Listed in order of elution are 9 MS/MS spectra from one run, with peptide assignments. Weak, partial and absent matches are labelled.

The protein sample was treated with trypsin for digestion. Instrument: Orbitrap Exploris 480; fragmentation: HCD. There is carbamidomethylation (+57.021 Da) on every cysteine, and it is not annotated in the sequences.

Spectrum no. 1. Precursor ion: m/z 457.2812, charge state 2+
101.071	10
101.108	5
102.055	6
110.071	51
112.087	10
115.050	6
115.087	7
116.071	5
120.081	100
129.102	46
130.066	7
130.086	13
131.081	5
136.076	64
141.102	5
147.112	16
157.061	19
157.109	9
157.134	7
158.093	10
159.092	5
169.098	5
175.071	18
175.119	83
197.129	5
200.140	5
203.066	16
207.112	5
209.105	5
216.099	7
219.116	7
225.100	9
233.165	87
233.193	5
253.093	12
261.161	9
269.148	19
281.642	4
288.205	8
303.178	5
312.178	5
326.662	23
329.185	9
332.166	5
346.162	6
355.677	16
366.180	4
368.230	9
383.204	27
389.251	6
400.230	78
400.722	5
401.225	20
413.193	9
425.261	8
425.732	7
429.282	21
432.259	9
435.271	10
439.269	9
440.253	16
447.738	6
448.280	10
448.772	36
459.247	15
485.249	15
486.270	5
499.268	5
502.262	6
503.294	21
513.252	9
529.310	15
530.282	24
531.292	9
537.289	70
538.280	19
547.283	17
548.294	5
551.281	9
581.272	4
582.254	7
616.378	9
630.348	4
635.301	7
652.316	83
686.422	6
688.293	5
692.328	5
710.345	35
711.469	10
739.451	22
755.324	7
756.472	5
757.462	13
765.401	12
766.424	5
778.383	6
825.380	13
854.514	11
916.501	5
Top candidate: RASLTPLR
Est. probability: 0.75
Peak labels:
- 112.087: R-NH3 immonium
- 157.109: y1-H2O
- 158.093: y1-NH3
- 175.119: y1
- 288.205: y2
- 368.230: y3-NH3
- 448.280: precursor-H2O 2+
- 448.772: precursor-NH3 2+
- 529.310: b5
- 686.422: y6
- 739.451: b7
- 757.462: y7

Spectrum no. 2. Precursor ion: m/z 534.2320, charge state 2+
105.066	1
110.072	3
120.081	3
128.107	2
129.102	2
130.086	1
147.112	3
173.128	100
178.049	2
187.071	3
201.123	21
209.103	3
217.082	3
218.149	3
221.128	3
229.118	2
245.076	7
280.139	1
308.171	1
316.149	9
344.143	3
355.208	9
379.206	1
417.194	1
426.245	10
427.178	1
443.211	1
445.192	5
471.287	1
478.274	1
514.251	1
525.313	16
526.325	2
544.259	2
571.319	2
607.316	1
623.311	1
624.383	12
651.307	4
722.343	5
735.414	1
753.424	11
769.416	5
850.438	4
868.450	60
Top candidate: none found
Several fragments fit a peptide of similar m/z: SIDEVVAHAK/2 at m/z 534.79, with y1 147.112, b2 201.123, y2 218.149, b3 316.149, y3 355.208, y4 426.245, b4 445.192, y5 525.313, b5 544.259, y6 624.383, y7 753.424, y8 868.450

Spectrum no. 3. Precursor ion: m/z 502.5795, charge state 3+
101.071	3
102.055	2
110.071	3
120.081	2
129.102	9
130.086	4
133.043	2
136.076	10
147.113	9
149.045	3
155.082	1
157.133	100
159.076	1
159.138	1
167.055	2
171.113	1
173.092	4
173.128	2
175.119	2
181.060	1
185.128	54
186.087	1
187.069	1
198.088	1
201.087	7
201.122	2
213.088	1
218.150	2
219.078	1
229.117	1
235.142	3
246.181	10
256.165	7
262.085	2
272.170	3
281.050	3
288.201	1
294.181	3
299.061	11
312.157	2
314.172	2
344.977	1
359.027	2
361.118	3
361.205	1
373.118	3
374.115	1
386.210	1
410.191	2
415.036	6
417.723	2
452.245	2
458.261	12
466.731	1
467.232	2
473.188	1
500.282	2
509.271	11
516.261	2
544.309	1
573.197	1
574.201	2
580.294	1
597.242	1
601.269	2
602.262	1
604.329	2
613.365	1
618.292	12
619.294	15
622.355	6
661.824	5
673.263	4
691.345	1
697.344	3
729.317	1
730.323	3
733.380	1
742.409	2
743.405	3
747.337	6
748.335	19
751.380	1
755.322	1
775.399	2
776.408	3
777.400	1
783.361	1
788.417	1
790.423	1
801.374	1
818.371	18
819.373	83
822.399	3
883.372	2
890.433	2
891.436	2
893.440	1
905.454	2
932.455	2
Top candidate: unknown
Several fragments fit a peptide of similar m/z: ALAECPDVK/2 at m/z 501.75, with y1 147.113, b2 185.128, y2 246.181, b3 256.165, y4 458.261, y5 618.292, y6 747.337, y7 818.371

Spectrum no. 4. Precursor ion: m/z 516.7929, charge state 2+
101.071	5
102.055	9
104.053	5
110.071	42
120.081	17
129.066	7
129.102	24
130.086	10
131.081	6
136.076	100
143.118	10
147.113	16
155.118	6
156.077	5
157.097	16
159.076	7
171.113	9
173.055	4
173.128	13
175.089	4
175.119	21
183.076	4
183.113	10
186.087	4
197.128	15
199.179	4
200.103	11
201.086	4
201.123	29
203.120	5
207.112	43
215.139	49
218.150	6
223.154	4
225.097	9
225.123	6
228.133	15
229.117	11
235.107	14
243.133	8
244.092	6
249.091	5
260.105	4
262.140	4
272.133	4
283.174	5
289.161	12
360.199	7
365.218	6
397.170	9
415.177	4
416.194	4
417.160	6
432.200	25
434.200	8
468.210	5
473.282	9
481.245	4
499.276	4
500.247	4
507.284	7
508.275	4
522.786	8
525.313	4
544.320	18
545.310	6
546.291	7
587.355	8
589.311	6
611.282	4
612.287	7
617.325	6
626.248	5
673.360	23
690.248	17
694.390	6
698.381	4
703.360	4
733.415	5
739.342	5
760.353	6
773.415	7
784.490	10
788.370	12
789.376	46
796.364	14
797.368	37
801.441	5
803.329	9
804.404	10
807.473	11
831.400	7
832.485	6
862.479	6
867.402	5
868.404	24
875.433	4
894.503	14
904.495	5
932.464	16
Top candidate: unidentified
Several fragments fit a peptide of similar m/z: VGAMEAIANR/2 at m/z 516.27, with b2 157.097, y1 175.119, b3 228.133, y2 289.161, y3 360.199, y4 473.282, y5 544.320, y6 673.360, y7 804.404, y9 932.464

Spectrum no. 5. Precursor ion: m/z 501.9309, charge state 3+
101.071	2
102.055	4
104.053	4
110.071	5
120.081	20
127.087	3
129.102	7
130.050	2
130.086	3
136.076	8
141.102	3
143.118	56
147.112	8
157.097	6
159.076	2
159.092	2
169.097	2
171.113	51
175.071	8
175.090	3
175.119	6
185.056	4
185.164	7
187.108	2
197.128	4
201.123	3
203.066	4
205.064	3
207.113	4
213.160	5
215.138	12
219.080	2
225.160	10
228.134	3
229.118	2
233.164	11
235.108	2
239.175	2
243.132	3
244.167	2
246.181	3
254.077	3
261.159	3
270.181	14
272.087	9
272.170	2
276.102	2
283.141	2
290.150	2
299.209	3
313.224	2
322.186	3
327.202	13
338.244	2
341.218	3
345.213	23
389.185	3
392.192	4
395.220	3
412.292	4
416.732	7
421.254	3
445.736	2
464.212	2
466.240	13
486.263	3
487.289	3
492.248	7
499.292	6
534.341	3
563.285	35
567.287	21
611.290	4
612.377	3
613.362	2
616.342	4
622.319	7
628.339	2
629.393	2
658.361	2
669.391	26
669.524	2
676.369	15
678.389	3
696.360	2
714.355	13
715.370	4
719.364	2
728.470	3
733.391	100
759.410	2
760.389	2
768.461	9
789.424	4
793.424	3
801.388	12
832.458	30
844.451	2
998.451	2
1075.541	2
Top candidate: unidentified
Several fragments fit a peptide of similar m/z: GLVGIAM[+15.9949]PTK/2 at m/z 501.79, with y1 147.112, b2 171.113, b3 270.181, b4 327.202, y3 345.213, y4 492.248, y5 563.285, b7 658.361, y6 676.369, y7 733.391, y8 832.458

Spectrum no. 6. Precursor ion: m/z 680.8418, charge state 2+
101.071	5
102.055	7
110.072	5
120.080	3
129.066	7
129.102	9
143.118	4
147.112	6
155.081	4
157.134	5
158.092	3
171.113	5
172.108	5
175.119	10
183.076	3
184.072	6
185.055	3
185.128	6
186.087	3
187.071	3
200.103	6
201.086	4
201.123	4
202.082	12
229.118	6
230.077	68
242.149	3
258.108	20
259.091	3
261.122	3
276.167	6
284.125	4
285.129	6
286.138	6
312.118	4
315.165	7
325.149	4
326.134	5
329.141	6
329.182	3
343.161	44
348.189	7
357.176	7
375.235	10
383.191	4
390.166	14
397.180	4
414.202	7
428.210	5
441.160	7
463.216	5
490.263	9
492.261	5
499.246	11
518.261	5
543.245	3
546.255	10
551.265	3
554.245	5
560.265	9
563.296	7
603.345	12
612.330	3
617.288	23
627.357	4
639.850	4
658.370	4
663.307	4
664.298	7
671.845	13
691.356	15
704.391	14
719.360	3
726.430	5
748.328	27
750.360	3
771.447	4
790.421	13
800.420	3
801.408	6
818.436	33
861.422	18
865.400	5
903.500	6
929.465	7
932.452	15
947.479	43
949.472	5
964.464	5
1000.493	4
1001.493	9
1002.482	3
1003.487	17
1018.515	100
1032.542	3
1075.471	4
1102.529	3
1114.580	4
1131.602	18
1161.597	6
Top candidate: NDIAENTLDVTR
Est. probability: 0.99
Peak labels:
- 102.055: E immonium
- 157.134: internal IA-CO
- 158.092: y1-NH3
- 175.119: y1
- 183.076: internal AE-H2O
- 185.128: internal IA
- 201.086: internal AE
- 201.123: internal VT
- 202.082: a2
- 229.118: internal DI
- 230.077: b2
- 276.167: y2
- 315.165: a3
- 325.149: b3-H2O
- 326.134: b3-NH3
- 329.182: internal NTL
- 343.161: b3
- 375.235: y3
- 414.202: b4
- 490.263: y4
- 543.245: b5
- 603.345: y5
- 704.391: y6
- 800.420: y7-H2O
- 801.408: y7-NH3
- 818.436: y7
- 929.465: y8-H2O
- 947.479: y8
- 1001.493: y9-NH3
- 1018.515: y9
- 1114.580: y10-NH3
- 1131.602: y10

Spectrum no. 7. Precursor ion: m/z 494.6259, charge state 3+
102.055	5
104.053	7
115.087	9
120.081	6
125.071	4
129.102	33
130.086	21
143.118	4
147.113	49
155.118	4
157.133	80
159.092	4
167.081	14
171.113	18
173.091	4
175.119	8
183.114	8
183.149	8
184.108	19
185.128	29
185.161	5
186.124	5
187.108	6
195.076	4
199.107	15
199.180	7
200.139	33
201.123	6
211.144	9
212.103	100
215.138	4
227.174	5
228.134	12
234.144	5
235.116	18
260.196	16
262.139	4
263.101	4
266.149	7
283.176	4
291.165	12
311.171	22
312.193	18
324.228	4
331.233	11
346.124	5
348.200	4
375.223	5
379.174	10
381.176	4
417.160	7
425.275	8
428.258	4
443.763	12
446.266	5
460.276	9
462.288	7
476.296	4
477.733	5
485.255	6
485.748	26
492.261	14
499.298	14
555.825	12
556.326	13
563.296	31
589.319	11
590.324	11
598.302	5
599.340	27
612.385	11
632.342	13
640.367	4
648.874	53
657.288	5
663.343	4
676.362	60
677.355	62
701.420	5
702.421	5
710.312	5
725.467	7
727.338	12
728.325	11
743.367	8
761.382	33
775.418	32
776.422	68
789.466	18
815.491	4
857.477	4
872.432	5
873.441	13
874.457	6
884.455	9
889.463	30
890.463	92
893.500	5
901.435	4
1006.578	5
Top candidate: not identified
Several fragments fit a peptide of similar m/z: TPLLALGM[+15.9949]R/2 at m/z 494.29, with y1 175.119, b2 199.107, b3 312.193, y3 379.174, b4 425.275, y4 492.261, y5 563.296, y7 789.466

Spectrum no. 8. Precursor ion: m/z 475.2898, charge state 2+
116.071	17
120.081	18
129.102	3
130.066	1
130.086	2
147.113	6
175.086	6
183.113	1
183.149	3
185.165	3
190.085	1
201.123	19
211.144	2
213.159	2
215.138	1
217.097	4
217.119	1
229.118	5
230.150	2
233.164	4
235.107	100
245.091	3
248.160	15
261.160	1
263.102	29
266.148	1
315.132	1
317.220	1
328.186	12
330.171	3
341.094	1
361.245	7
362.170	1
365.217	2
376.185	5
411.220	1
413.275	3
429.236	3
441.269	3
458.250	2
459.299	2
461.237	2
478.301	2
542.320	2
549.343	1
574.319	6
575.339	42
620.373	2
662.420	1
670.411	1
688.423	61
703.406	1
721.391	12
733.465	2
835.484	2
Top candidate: LPPAVLAATP
Est. probability: 0.70
Peak labels:
- 116.071: y1
- 183.149: a2
- 211.144: b2
- 217.119: y2
- 478.301: b5
- 662.420: b7
- 733.465: b8
Probably mixed in: DLFDAAGLK/2 at m/z 475.25, with y1 147.113, b2 229.118, y3 317.220, b3 376.185, y6 574.319, y7 721.391

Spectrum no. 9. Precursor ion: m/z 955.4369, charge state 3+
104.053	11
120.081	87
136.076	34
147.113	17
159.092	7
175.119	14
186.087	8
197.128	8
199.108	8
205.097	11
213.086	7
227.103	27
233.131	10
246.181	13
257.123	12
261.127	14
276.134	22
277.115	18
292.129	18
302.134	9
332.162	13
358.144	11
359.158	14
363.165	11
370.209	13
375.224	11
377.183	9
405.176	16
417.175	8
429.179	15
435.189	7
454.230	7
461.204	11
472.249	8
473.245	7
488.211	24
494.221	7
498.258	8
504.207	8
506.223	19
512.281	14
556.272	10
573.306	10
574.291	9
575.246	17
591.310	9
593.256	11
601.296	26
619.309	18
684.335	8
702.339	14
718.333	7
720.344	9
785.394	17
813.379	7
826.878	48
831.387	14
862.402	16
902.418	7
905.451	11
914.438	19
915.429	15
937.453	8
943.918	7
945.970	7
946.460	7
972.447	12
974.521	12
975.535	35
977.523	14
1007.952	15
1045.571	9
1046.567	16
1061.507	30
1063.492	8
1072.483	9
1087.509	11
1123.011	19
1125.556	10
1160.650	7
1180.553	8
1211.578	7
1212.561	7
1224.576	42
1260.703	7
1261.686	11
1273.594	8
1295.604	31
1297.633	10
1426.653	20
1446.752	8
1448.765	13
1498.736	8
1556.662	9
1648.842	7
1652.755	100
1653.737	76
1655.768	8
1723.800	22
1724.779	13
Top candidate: unknown
Several fragments fit a peptide of similar m/z: AGFETLTEAGYAPEMAYFECLHEVK/3 at m/z 955.10, with y1 147.113, y2 246.181, b3 276.134, y3 375.224, b4 405.176, b5 506.223, y4 512.281, b6 619.309, y6 785.394, y7 914.438, y8 1061.507, y9 1224.576, y10 1295.604, y11 1426.653, y13 1652.755